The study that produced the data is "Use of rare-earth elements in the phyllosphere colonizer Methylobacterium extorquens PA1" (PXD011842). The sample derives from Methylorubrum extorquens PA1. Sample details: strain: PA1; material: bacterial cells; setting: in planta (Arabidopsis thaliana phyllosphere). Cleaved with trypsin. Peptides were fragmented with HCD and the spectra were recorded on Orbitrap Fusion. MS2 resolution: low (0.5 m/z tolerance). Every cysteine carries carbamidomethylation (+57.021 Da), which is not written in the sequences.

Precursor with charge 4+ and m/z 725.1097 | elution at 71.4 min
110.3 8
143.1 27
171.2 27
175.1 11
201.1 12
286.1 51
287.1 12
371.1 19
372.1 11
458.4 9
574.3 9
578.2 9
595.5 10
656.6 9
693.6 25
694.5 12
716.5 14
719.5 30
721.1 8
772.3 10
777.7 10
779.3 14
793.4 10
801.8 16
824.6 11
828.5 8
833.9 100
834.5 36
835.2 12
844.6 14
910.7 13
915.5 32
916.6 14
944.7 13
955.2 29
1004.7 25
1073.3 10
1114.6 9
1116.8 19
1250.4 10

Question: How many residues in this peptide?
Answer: It has 25 residues.

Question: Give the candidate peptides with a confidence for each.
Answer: GLDIPAVSHVFNFDVPHHPEDYVHR
Chance of being right: 99%

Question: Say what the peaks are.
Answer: 110.3 imm. H, 143.1 a2, 171.2 b2, 175.1 y1, 286.1 b3, 458.4 y7^2+, 574.3 y4, 595.5 y9^2+, 693.6 y11^2+, 801.8 y20^3+, 824.6 y13^2+, 833.9 y21^3+, 915.5 y7, 916.6 y7 13C, 955.2 y15^2+, 1004.7 y16^2+, 1073.3 y17^2+, 1116.8 y18^2+, 1250.4 y21^2+

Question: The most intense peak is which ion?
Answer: m/z: 833.9 | Ion: y21^3+ | Description: the last 21 residues (PAVSHVFNFDVPHHPEDYVHR), charge 3+

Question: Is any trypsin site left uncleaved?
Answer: The peptide contains none.

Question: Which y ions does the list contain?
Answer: y1, y4, y7, y9, y11, y13, y15, y16, y17, y18, y20 and y21.